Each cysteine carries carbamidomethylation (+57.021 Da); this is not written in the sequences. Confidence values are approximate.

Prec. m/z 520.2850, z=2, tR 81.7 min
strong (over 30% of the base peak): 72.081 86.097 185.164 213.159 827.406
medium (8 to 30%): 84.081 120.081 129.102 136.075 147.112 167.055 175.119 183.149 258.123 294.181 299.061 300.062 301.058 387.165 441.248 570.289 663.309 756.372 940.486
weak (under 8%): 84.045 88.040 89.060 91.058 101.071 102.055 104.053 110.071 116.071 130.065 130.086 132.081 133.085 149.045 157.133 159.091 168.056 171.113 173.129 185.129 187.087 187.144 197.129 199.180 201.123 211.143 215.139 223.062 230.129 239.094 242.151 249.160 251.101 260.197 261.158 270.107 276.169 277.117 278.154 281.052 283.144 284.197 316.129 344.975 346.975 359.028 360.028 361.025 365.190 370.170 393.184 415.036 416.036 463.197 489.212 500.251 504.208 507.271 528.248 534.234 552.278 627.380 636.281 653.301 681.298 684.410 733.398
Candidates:
  VLAWEFFK (confidence 0.99)
Modified residues: none | Formula: C54H74N10O11 | Precursor mass error: +1.5 ppm | Explained intensity: 72% | Bond coverage: 7 of 7 | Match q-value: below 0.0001 | Measured neutral mass: 1038.555 Da
Ion assignments: 72.081 -> immonium V | 84.045 -> immonium E-H2O | 84.081 -> immonium K-NH3 | 86.097 -> immonium L/I | 102.055 -> immonium E | 120.081 -> immonium F | 129.102 -> y1-H2O | 130.086 -> y1-NH3 | 147.112 -> y1 | 157.133 -> int LA-CO | 159.091 -> immonium W | 185.129 -> int LA | 185.164 -> a2 | 213.159 -> b2 | 230.129 -> int AW-CO | 258.123 -> int AW | 276.169 -> y2-H2O | 277.117 -> int EF | 284.197 -> b3 | 294.181 -> y2 | 316.129 -> int WE | 370.170 -> y5-NH3 2+ | 387.165 -> int AWE | 441.248 -> y3 | 463.197 -> int WEF | 500.251 -> int LAWE | 534.234 -> int AWEF | 552.278 -> y4-H2O | 570.289 -> y4 | 756.372 -> y5 | 827.406 -> y6 | 940.486 -> y7

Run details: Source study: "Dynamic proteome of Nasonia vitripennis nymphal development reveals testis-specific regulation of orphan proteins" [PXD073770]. The sample analysed here came from Nasonia vitripennis. The digesting enzyme was trypsin. These spectra were measured on Q Exactive HF.